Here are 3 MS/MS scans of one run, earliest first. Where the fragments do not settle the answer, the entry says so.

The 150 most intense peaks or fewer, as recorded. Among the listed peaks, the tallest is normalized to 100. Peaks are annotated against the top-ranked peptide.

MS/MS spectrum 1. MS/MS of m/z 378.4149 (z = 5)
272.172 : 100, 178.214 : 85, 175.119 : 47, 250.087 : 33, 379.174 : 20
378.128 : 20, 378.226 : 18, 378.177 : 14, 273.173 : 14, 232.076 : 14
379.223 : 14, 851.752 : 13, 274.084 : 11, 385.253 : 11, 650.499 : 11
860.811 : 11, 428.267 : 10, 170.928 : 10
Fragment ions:
- y1, 175.119
- y2, 272.172
- y2 13C, 273.173
- y3, 385.253
- b3, 428.267
What it could be:
1. KLWKALDK[+114.0429]DQYLPR (confidence 40%)
2. KLWK[+114.0429]ALDKDQYLPR (confidence 35%)
3. K[+114.0429]LWKALDKDQYLPR (confidence 10%)
The peaks do not settle the modification site.
Source protein: E3 ubiquitin-protein ligase RNF213 (RNF213, Q63HN8)

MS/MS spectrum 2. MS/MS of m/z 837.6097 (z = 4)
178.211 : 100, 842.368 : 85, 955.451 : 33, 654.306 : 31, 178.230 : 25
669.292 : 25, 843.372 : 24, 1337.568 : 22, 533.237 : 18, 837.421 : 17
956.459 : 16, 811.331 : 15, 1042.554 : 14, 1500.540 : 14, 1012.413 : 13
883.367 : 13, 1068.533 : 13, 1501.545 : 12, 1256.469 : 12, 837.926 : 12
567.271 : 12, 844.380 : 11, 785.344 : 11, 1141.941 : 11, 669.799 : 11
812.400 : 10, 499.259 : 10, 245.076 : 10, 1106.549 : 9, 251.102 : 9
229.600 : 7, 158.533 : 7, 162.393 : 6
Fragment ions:
- int ED, 245.076
- y4, 567.271
- y5, 654.306
- y6, 785.344
- y7, 842.368
- y7 13C, 843.372
- y7 13C2, 844.380
- b8, 883.367
- y8, 955.451
- y8 13C, 956.459
- b9, 1012.413
- y9, 1068.533
- b11, 1256.469
- b13, 1500.540
- b13 13C, 1501.545
What it could be:
1. GLGEHEMEEDEEDYESSAK[+114.0429]LLGMSFMNR (confidence 90%)
Chemical formula: C138H211N37O54S3
Cleavages seen: 10 of 27
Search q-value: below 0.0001
Source protein: Leucyl-cystinyl aminopeptidase (LNPEP, Q9UIQ6)
Residues the ladder does not order: G1-E8, D10-E11, E12-D13, Y14-K19, F25-R28

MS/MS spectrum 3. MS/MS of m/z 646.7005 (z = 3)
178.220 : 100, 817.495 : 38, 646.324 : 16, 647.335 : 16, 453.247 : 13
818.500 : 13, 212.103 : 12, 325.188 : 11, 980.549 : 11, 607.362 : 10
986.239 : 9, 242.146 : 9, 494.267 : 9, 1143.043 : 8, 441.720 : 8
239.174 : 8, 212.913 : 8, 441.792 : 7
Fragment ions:
- y4, 494.267
- y5, 607.362
- y7, 817.495
- y7 13C, 818.500
- y8, 980.549
What it could be:
1. LFK[+114.0429]DQLVYPLLAFTR (confidence 90%)
Chemical formula: C93H144N22O23
Cleavages seen: 4 of 14
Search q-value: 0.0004
Source protein: F-box only protein 7 (FBXO7, Q9Y3I1)
Residues the ladder does not order: L1-V7, P9-L10, A12-R15

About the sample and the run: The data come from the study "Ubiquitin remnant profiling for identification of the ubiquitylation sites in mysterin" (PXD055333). Derived from Homo sapiens. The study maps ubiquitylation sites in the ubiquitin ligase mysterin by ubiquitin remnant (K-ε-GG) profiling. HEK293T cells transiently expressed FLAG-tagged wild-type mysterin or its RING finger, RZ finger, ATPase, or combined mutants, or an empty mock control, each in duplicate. Experimental condition: strain: HEK293T; material: cells; genotype: mysterin wild type overexpression; extract: K-ε-GG ubiquitin remnant peptide enrichment. Protein cleavage by trypsin. Instrument: Orbitrap Fusion Lumos; fragmentation: HCD.